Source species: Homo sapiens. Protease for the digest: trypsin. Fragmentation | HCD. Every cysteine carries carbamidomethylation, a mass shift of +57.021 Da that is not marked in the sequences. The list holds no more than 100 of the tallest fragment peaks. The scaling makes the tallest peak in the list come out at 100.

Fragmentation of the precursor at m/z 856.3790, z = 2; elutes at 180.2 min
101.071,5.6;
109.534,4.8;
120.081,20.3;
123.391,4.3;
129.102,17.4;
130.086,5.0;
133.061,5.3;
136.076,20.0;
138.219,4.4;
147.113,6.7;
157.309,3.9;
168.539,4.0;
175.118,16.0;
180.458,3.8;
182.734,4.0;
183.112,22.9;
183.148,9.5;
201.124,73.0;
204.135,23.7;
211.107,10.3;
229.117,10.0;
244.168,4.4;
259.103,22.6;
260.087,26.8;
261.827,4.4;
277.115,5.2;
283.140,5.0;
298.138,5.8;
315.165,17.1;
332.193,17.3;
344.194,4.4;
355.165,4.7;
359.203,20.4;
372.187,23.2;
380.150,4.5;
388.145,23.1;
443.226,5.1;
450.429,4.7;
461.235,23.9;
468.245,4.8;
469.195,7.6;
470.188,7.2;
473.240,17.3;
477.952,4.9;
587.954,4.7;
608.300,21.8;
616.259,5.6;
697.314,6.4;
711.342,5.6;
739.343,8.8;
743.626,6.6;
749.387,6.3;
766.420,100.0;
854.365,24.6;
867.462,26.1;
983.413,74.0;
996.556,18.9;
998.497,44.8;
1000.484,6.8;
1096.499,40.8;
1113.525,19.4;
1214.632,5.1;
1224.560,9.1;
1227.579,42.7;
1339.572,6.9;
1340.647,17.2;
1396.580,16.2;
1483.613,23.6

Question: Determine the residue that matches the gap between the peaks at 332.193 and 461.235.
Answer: The spacing of 129.042 matches glutamate (E), whose residue mass is 129.043.

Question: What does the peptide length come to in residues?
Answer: Residue count: 15.

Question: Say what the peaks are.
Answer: [(101.071, "immonium Q"), (120.081, "immonium F"), (129.102, "y1-H2O"), (130.086, "y1-NH3"), (147.113, "y1"), (201.124, "a2"), (204.135, "y2"), (211.107, "b2-H2O"), (229.117, "b2"), (260.087, "internal-SGD"), (298.138, "b3-H2O"), (315.165, "y3-NH3"), (332.193, "y3"), (355.165, "b4-H2O"), (388.145, "internal-SGDQ"), (443.226, "y4-H2O"), (461.235, "y4"), (470.188, "b5-H2O"), (608.300, "y5"), (616.259, "b6"), (711.342, "b7-H2O"), (739.343, "y6"), (854.365, "y7"), (983.413, "y8"), (1096.499, "y9"), (1224.560, "y10"), (1339.572, "y11"), (1396.580, "y12"), (1483.613, "y13")]

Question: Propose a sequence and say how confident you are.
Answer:
1. EVSGDQIEDMFEQGK, probability 99%
Probably mixed in: SGNLLNDMTPPVNPSR, 2+, precursor 856.43. Ions: y1 175.118, b3 259.103, y3 359.203, b4 372.187, y7 766.420, y8 867.462, y11 1227.579